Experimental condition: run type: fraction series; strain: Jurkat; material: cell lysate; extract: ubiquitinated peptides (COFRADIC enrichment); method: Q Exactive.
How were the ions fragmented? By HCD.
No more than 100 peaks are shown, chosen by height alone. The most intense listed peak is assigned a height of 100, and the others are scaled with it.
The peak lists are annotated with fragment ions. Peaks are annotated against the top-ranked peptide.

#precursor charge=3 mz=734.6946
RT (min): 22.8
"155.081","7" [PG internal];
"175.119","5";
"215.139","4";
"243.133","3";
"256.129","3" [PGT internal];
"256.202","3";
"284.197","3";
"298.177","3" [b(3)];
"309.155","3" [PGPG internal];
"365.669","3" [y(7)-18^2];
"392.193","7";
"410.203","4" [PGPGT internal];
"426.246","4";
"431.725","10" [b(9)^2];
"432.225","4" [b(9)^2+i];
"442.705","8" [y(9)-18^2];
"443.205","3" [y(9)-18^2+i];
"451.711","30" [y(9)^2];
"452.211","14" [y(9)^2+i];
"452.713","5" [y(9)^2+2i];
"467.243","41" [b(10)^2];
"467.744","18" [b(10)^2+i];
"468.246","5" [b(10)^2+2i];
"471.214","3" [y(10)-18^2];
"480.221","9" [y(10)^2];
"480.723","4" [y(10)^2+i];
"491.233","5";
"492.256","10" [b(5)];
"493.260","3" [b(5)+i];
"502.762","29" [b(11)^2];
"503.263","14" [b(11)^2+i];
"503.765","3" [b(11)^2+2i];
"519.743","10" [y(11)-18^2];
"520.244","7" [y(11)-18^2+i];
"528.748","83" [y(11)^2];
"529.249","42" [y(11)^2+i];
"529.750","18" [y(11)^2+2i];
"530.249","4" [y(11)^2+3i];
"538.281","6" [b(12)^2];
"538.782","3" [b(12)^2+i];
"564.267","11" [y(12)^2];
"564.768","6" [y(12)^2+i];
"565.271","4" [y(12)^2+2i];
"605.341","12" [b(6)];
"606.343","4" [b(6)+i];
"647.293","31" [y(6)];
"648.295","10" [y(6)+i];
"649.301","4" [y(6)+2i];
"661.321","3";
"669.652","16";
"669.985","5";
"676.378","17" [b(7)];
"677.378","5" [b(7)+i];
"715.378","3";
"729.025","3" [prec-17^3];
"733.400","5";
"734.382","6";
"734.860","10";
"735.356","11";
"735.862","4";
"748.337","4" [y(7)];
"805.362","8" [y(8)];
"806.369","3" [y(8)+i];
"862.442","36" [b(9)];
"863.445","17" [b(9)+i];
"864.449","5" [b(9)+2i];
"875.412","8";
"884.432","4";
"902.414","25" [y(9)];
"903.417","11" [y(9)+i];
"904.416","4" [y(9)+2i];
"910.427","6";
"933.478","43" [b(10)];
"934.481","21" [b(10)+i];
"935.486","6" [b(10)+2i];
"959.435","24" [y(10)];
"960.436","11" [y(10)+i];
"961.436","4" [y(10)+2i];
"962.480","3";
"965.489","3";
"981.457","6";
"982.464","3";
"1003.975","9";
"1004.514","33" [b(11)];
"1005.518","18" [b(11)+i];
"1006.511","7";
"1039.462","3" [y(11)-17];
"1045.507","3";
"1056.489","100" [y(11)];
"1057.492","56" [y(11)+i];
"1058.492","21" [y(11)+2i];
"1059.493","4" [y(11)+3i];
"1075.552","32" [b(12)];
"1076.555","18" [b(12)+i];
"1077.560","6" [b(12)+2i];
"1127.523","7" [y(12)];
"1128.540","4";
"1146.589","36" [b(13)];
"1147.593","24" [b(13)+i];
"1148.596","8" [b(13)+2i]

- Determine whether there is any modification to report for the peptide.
  Yes. On the peptide: acetylation on the N-terminus and carbamidomethylation on C20.

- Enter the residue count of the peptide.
  Peptide length = 24 residues.

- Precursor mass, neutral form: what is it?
  Applying (m/z − 1.00728) × 3 yields 2201.062 Da.

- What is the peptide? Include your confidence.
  {"(ac)-AALGHLAGEAAAAPGPGTPC(cam)ASRG": "99%"}

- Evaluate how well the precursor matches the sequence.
  Computed m/z 734.6955, giving -1.3 ppm error.

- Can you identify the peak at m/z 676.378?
  What appears at m/z 676.378 is b(7), namely the first 7 residues (AALGHLA), charge 1+.

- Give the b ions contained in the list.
  b3, b5, b6, b7, b9, b10, b11, b12 and b13.